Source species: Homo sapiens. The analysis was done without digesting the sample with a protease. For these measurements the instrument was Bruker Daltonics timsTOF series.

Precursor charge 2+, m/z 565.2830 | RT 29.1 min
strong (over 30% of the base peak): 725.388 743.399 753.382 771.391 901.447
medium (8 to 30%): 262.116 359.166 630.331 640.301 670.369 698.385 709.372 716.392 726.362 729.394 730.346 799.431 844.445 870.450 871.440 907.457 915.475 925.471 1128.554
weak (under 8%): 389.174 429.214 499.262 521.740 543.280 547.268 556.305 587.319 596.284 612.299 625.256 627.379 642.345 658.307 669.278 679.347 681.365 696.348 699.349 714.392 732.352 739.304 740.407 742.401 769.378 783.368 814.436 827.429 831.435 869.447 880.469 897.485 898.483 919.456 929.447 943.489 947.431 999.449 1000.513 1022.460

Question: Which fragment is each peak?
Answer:
  262.116 y2 +GW
  359.166 y3 +P
  729.394 y6 +RTL
  901.447 y8 +GD
  1000.513 y9 +V
  658.307 b6
  771.391 b7 +L
  925.471 b9 +PG
  640.301 b6-H2O
  753.382 b7-H2O
  907.457 b9-H2O
  743.399 a7

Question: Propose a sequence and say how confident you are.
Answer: {"EVGDRTLPGW": "99%"}

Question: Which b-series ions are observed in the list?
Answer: b6, b7 and b9.

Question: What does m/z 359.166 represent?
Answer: The identity of the m/z 359.166 peak is y3: the last 3 residues (PGW), charge 1+.

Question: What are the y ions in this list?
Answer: y2, y3, y6, y8 and y9.

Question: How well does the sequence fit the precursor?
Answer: Calculated m/z 565.2855 implies an error of -4.4 ppm.